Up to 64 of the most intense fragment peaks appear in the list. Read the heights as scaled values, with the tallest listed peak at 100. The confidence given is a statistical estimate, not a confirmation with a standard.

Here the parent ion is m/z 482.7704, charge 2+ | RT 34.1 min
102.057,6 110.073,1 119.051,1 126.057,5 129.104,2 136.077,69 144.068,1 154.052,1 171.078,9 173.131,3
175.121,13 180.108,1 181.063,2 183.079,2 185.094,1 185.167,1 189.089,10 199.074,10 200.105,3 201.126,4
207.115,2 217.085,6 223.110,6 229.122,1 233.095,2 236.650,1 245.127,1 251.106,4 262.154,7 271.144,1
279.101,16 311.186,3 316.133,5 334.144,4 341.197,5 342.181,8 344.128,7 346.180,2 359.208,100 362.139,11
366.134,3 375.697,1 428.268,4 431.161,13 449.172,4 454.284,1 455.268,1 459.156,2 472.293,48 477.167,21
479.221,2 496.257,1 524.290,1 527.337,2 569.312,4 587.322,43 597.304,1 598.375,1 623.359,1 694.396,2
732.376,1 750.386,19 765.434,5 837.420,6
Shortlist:
#1 AQAAVTFTR	fairly confident
Mods: none
Formula: C42H69N13O13
Calculated mass: 963.5138 Da
Share of listed intensity explained: 7%
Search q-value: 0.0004
Annotated peaks:
102.057,6(?) 110.073,1(?) 119.051,1(?) 126.057,5(?) 129.104,2(?) 136.077,69(?) 144.068,1(?) 154.052,1(?) 171.078,9(?) 173.131,3(?)
175.121,13(y1) 180.108,1(?) 181.063,2(?) 183.079,2(b2-17) 185.094,1(?) 185.167,1(?) 189.089,10(?) 199.074,10(?) 200.105,3(b2) 201.126,4(?)
207.115,2(?) 217.085,6(?) 223.110,6(?) 229.122,1(?) 233.095,2(?) 236.650,1(?) 245.127,1(?) 251.106,4(?) 262.154,7(?) 271.144,1(b3)
279.101,16(?) 311.186,3(?) 316.133,5(?) 334.144,4(?) 341.197,5(?) 342.181,8(b4) 344.128,7(?) 346.180,2(?) 359.208,100(?) 362.139,11(?)
366.134,3(?) 375.697,1(?) 428.268,4(?) 431.161,13(?) 449.172,4(?) 454.284,1(?) 455.268,1(?) 459.156,2(?) 472.293,48(?) 477.167,21(?)
479.221,2(?) 496.257,1(?) 524.290,1(y4) 527.337,2(?) 569.312,4(?) 587.322,43(?) 597.304,1(?) 598.375,1(?) 623.359,1(y5) 694.396,2(y6)
732.376,1(?) 750.386,19(?) 765.434,5(y7) 837.420,6(?)
Further peaks fit a co-eluting peptide: ESYDLPSR, charge 2, m/z 483.74; its peaks: b2 217.085, y2 262.154, y3 359.208, y4 472.293, y5 587.322, y6 750.386, y7 837.420

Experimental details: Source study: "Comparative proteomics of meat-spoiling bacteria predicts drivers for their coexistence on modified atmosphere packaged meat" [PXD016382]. Recorded for this sample: material: bacterial cells; medium: meat simulation medium; time: exponential growth phase. Digestion protease: trypsin. Recorded with HCD fragmentation (instrument: Q Exactive HF-X).